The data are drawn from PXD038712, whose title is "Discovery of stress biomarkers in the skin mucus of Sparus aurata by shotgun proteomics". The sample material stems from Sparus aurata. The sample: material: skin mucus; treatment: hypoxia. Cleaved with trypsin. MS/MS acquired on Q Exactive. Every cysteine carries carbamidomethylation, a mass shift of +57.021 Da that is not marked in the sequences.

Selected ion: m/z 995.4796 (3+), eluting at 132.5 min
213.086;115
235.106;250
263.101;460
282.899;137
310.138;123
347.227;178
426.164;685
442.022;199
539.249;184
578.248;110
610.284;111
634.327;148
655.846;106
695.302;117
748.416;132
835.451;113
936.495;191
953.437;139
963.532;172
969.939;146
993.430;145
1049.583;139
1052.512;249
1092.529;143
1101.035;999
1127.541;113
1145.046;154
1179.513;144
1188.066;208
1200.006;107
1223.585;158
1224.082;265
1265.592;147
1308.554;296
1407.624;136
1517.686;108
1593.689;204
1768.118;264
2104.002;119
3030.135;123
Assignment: DFYLASSPPDSFLDDQHLTSSGSAVTVK (prob. 90%)
Mods: none
Calculated monoisotopic mass: 2983.4087 Da
Error: +2.8 ppm
Intensity explained: 60%
Backbone bonds with an ion: 11 of 27
From protein: 5'-AMP-activated protein kinase catalytic subunit alpha-1 (PRKAA1, A0A671W2A7)
Location: 340-367
Taxon: Sparus aurata
Measured neutral mass: 2983.417 Da
Order not fixed by the main ion series: D1-F2, P9-H17, S21-V25, T26-K28
Labelled peaks: 213.086 (PD internal); 235.106 (a2); 263.101 (b2); 310.138 (PPD internal); 347.227 (y3); 426.164 (b3); 539.249 (b4); 610.284 (b5); 748.416 (y8); 835.451 (y9); 936.495 (y10); 1049.583 (y11); 1052.512 (y20^2); 1092.529 (y21-NH3^2); 1101.035 (y21^2); 1188.066 (y23^2); 1223.585 (y24^2); 1224.082 (y24^2 isotope); 2104.002 (y20)